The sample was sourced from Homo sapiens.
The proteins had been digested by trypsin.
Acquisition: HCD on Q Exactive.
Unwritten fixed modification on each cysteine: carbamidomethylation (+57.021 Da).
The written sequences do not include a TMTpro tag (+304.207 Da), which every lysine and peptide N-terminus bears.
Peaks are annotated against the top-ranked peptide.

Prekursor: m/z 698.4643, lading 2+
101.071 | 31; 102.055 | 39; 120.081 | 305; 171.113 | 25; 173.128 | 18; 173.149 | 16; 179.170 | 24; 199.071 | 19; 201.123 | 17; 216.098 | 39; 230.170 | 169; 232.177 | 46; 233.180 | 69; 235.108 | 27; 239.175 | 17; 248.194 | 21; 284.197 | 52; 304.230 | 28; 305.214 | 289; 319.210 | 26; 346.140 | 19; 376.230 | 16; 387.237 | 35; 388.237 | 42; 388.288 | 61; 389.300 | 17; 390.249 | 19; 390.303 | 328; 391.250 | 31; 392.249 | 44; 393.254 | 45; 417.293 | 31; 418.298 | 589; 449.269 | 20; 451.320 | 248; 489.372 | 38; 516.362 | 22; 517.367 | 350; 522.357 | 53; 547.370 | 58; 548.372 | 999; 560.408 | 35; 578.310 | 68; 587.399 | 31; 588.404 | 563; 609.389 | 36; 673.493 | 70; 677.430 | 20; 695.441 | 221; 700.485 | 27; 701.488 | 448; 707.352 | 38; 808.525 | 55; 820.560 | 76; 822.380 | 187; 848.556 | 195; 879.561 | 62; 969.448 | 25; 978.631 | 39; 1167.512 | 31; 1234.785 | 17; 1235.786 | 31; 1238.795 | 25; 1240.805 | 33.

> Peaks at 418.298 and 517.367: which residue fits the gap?
The gap comes to 99.069. The residue that fits is valine (V), residue mass 99.068.

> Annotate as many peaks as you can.
y_1 451.320
y_2 548.372
y_3 695.441
y_4 808.525
y_5 879.561
y_6 978.631
b_1 418.298
b_2 517.367
b_3 588.404
b_4 701.488
b_5 848.556
y_3-H2O 677.430
a_1 390.303
a_2 489.372
a_3 560.408
a_4 673.493
a_5 820.560
internal VA 171.113
internal VAL 284.197
imm F 120.081
cleaved tag 305.214

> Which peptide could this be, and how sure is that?
IVALFPK 99%

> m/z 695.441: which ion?
The annotation at m/z 695.441 is y_3, which stands for the last 3 residues (FPK), charge 1+.